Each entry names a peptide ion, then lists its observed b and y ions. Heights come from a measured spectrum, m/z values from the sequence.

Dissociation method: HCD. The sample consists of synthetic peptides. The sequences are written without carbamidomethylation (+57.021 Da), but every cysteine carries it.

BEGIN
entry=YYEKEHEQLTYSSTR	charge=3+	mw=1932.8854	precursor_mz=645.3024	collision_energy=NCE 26
mass = 327.13 height = 26.7 assignment = b2
mass = 450.23 height = 26.7 assignment = y4
mass = 490.21 height = 13.3 assignment = b7^2
mass = 554.24 height = 53.3 assignment = b8^2
mass = 610.78 height = 40.0 assignment = b9^2
mass = 611.30 height = 20.0 assignment = y10^2
mass = 613.29 height = 53.3 assignment = y5
mass = 661.31 height = 20.0 assignment = b10^2
mass = 675.82 height = 6.7 assignment = y11^2
mass = 714.34 height = 73.3 assignment = y6
mass = 739.87 height = 26.7 assignment = y12^2
mass = 804.39 height = 100.0 assignment = y13^2
mass = 827.43 height = 40.0 assignment = y7
mass = 850.37 height = 13.3 assignment = b6
mass = 885.92 height = 53.3 assignment = y14^2
mass = 955.48 height = 13.3 assignment = y8
mass = 979.42 height = 6.7 assignment = b7
END

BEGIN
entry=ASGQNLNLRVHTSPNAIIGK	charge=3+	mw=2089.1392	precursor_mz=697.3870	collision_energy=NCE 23
mass = 874.00 height = 100.0 assignment = y16^2
mass = 887.47 height = 50.0 assignment = b17^2
END

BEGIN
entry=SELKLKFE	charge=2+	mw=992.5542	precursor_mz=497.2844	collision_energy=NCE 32
mass = 148.06 height = 33.0 assignment = y1
mass = 217.08 height = 100.0 assignment = b2
mass = 295.13 height = 43.0 assignment = y2
mass = 330.17 height = 12.0 assignment = b3
mass = 332.71 height = 7.0 assignment = y5^2
mass = 389.25 height = 42.0 assignment = y6^2
mass = 423.22 height = 38.0 assignment = y3
mass = 423.76 height = 15.0 assignment = b7^2
mass = 453.77 height = 5.0 assignment = y7^2
mass = 458.26 height = 6.0 assignment = b4
mass = 536.31 height = 45.0 assignment = y4
mass = 571.34 height = 24.0 assignment = b5
mass = 664.40 height = 54.0 assignment = y5
mass = 699.44 height = 7.0 assignment = b6
mass = 777.49 height = 40.0 assignment = y6
mass = 846.51 height = 5.0 assignment = b7
mass = 906.53 height = 2.0 assignment = y7
END

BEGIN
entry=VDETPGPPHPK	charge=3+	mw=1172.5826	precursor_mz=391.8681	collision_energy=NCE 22
mass = 147.11 height = 1.0 assignment = y1
mass = 215.10 height = 23.0 assignment = b2
mass = 244.17 height = 21.0 assignment = y2
mass = 288.17 height = 17.0 assignment = y5^2
mass = 316.68 height = 2.0 assignment = y6^2
mass = 344.15 height = 6.0 assignment = b3
mass = 365.21 height = 100.0 assignment = y7^2
mass = 381.22 height = 2.0 assignment = y3
mass = 415.73 height = 24.0 assignment = y8^2
mass = 445.19 height = 17.0 assignment = b4
mass = 465.72 height = 2.0 assignment = b9^2
mass = 478.28 height = 26.0 assignment = y4
mass = 480.25 height = 6.0 assignment = y9^2
mass = 537.76 height = 37.0 assignment = y10^2
mass = 575.33 height = 29.0 assignment = y5
mass = 599.27 height = 10.0 assignment = b6
mass = 632.35 height = 18.0 assignment = y6
mass = 729.40 height = 56.0 assignment = y7
mass = 830.45 height = 4.0 assignment = y8
END

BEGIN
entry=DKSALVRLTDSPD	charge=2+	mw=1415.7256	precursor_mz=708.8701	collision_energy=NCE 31
mass = 231.10 height = 100.0 assignment = y2
mass = 244.13 height = 33.0 assignment = b2
mass = 318.13 height = 24.0 assignment = y3
mass = 331.16 height = 12.0 assignment = b3
mass = 402.20 height = 9.0 assignment = b4
mass = 433.16 height = 1.0 assignment = y4
mass = 492.80 height = 2.0 assignment = b9^2
mass = 515.28 height = 8.0 assignment = b5
mass = 534.20 height = 2.0 assignment = y5
mass = 550.31 height = 7.0 assignment = b10^2
mass = 593.82 height = 10.0 assignment = b11^2
mass = 614.35 height = 4.0 assignment = b6
mass = 642.35 height = 9.0 assignment = b12^2
mass = 647.29 height = 2.0 assignment = y6
mass = 651.36 height = 15.0 assignment = y12^2
mass = 770.45 height = 7.0 assignment = b7
mass = 803.39 height = 19.0 assignment = y7
mass = 883.54 height = 5.0 assignment = b8
mass = 902.46 height = 27.0 assignment = y8
mass = 984.58 height = 7.0 assignment = b9
mass = 1015.54 height = 22.0 assignment = y9
mass = 1086.58 height = 23.0 assignment = y10
mass = 1099.61 height = 20.0 assignment = b10
mass = 1173.61 height = 64.0 assignment = y11
mass = 1186.64 height = 30.0 assignment = b11
END

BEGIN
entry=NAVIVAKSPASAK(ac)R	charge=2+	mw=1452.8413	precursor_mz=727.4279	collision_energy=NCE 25
mass = 175.12 height = 7.0 assignment = y1
mass = 186.09 height = 13.0 assignment = b2
mass = 285.16 height = 62.0 assignment = b3
mass = 345.22 height = 1.0 assignment = y2
mass = 398.24 height = 47.0 assignment = b4
mass = 479.28 height = 3.0 assignment = y9^2
mass = 497.31 height = 36.0 assignment = b5
mass = 503.29 height = 3.0 assignment = y4
mass = 528.81 height = 15.0 assignment = y10^2
mass = 568.35 height = 29.0 assignment = b6
mass = 585.35 height = 40.0 assignment = y11^2
mass = 634.89 height = 26.0 assignment = y12^2
mass = 670.41 height = 8.0 assignment = y13^2
mass = 671.38 height = 57.0 assignment = y6
mass = 696.44 height = 12.0 assignment = b7
mass = 758.42 height = 100.0 assignment = y7
mass = 783.47 height = 31.0 assignment = b8
mass = 886.51 height = 55.0 assignment = y8
mass = 951.56 height = 2.0 assignment = b10
mass = 957.55 height = 75.0 assignment = y9
mass = 1056.62 height = 59.0 assignment = y10
mass = 1169.70 height = 36.0 assignment = y11
mass = 1279.74 height = 2.0 assignment = b13
END

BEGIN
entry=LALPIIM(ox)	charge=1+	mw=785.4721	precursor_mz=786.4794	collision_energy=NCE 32
mass = 166.05 height = 9.0 assignment = y1
mass = 185.13 height = 7.0 assignment = b2
mass = 279.14 height = 57.0 assignment = y2
mass = 298.21 height = 7.0 assignment = b3
mass = 392.22 height = 3.0 assignment = y3
mass = 395.27 height = 20.0 assignment = b4
mass = 489.27 height = 100.0 assignment = y4
mass = 508.35 height = 18.0 assignment = b5
mass = 602.36 height = 12.0 assignment = y5
mass = 621.43 height = 2.0 assignment = b6
END